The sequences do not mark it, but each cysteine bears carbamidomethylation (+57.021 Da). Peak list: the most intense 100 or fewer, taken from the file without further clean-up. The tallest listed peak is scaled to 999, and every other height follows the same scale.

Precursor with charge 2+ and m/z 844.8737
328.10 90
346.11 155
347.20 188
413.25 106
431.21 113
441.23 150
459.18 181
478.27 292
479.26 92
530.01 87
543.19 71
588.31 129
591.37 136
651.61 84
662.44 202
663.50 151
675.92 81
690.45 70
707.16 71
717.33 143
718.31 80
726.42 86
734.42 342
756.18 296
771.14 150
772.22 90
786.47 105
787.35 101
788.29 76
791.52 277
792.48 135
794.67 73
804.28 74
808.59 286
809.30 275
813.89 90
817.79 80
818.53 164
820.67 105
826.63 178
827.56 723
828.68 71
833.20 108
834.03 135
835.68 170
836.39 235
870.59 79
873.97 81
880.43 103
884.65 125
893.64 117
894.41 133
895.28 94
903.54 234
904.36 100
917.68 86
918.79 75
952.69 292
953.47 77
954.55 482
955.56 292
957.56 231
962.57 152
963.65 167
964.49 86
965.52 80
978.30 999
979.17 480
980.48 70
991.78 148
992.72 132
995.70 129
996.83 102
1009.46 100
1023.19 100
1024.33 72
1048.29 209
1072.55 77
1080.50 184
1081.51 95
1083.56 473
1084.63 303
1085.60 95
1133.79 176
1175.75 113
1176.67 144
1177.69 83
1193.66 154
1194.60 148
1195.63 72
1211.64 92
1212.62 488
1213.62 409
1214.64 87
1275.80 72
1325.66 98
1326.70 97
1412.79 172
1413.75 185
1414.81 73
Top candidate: EM[Oxidation]SLEEYEALMAEK
ID confidence: confident, 99%
Mods: oxidation on M2; Elemental formula: C71H113N15O28S2; Precursor error: +0.4 ppm; Intensity explained: 35%; Cleavages seen: 11 of 13; Protein match: Hyaluronan/mRNA-binding protein domain-containing protein (CHLRE_09g393358v5, A8J087); Protein positions: 196-209; Species: Chlamydomonas reinhardtii; Measured neutral mass: 1687.733 Da; Residues whose order the peaks leave open: E1-M2, E13-K14
Peak identities: 346.11 b_3-18, 347.20 y_3, 459.18 b_4-18, 478.27 y_4, 479.26 y_4 M+1, 588.31 b_5-18, 591.37 y_5, 662.44 y_6, 707.16 y_12^2+, 717.33 b_6-18, 718.31 b_6-18 M+1, 791.52 y_7, 792.48 y_7 M+1, 880.43 b_7-18, 954.55 y_8, 955.56 y_8 M+1, 1009.46 b_8-18, 1080.50 b_9-18, 1081.51 b_9-18 M+1, 1083.56 y_9, 1084.63 y_9 M+1, 1193.66 b_10-18, 1211.64 b_10, 1212.62 y_10, 1213.62 y_10 M+1, 1325.66 y_11, 1326.70 y_11 M+1, 1412.79 y_12, 1413.75 b_12, 1414.81 b_12 M+1

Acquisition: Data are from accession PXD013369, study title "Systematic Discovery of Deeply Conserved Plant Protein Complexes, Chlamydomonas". Species of origin: Chlamydomonas reinhardtii. Recorded for this sample: run type: fraction series; strain: UTEX 2337 (cell wall-less); material: whole cells; extract: nuclear extract (CelLytic PN kit); method: size exclusion fractionation (BioSep-SEC-s4000), Orbitrap Fusion; fraction: 27. The protein sample was treated with trypsin for digestion. The fragment scans are low resolution (about ±0.5 m/z).